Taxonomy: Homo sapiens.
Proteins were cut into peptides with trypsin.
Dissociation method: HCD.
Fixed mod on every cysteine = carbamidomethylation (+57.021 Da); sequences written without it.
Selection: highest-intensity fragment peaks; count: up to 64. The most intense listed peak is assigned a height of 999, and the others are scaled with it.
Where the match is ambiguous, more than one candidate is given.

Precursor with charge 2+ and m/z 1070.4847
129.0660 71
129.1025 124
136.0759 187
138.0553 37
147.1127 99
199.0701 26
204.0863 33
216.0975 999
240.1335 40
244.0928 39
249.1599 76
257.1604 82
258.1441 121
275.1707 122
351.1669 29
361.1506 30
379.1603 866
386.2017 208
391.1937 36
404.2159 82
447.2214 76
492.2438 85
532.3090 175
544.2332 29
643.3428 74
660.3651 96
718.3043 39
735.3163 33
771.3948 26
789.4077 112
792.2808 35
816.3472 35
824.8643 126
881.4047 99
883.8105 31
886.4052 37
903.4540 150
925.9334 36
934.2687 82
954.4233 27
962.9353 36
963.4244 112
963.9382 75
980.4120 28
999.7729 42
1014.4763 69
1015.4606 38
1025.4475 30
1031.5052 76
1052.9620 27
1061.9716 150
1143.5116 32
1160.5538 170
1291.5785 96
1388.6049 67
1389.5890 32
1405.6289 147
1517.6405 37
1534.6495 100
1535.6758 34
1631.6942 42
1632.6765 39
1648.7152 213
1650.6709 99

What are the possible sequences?
#1 TNYINENMEQNEQKEQK, 99%

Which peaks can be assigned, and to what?
y1-H2O 129.1025
imm(Y) 136.0759
y1 147.1127
b2-NH3 199.0701
b2 216.0975
internal-NE 244.0928
y2-H2O 257.1604
y2-NH3 258.1441
y2 275.1707
a3 351.1669
b3-H2O 361.1506
b3 379.1603
y3-H2O 386.2017
internal-NYI 391.1937
y3 404.2159
b4 492.2438
y4 532.3090
y5-NH3 643.3428
y5 660.3651
b6-NH3 718.3043
y6-H2O 771.3948
y6 789.4077
y13-NH3^2 816.3472
y13^2 824.8643
y14^2 881.4047
y7 903.4540
y15-NH3^2 954.4233
y15^2 962.9353
b8 980.4120
y8-NH3 1014.4763
y8 1031.5052
parent-NH3^2 1061.9716
y9-NH3 1143.5116
y9 1160.5538
y10 1291.5785
y11-NH3 1388.6049
y11 1405.6289
y12-NH3 1517.6405
y13-NH3 1631.6942
y13 1648.7152

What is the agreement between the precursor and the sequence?
The m/z should be 1070.4842 in theory, so the error is +0.5 ppm.